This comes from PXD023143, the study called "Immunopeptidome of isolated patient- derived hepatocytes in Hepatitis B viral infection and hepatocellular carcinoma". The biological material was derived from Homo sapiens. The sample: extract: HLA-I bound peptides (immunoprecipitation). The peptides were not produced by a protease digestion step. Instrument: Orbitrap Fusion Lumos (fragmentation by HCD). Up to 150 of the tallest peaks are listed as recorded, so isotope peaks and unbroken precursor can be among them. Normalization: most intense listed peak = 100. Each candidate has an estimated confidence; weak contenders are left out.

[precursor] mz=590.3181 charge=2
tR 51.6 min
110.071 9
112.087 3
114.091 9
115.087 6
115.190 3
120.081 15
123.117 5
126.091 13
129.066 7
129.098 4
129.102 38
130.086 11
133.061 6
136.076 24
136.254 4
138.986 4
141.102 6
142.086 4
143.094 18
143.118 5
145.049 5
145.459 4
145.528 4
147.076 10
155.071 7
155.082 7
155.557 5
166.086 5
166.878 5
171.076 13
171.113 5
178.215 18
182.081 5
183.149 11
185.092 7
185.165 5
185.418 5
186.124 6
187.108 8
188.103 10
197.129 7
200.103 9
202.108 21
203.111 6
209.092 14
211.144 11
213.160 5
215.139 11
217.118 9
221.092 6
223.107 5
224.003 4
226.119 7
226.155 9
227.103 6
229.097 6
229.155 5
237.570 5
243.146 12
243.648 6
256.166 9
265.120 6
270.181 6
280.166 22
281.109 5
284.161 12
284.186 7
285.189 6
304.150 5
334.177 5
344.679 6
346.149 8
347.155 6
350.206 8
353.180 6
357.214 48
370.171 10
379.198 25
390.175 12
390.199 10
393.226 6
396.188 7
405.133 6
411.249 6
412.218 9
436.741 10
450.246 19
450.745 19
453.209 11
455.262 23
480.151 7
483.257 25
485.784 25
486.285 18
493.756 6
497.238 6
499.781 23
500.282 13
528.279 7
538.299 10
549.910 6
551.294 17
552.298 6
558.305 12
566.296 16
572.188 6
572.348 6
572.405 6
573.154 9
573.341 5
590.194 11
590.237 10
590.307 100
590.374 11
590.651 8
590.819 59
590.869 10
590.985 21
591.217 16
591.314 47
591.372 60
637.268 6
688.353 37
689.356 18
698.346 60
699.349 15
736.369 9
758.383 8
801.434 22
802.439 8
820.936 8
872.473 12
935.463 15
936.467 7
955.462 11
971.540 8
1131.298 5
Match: [-17.0265]-QPVALHRNVY
Confidence in the match: 0.99
PTMs: cyclisation to pyroglutamate on the N-terminus
Chemical formula: C54H82N16O14
Precursor mass error: +1.7 ppm
Explained intensity: 20%
Protein: YEATS domain-containing protein 2 (YEATS2, Q9ULM3)
Measured neutral mass: 1178.622 Da
Stretches of unproven order: Q1-P2
Fragment matches:
  688.353 y5
  379.198 b4
  136.076 Y immonium
  499.781 b9++
  280.166 a3
  801.434 y6
  450.745 b8++ M+1
  450.246 b8++
  689.356 y5 M+1
  551.294 y4
  209.092 b2
  500.282 b9++ M+1
  872.473 y7
  436.741 y7++
  110.071 H immonium
  802.439 y6 M+1
  971.540 y8
  393.226 b7++
  344.679 y5++
  552.298 y4 M+1
  182.081 y1
  112.087 R-NH3 immonium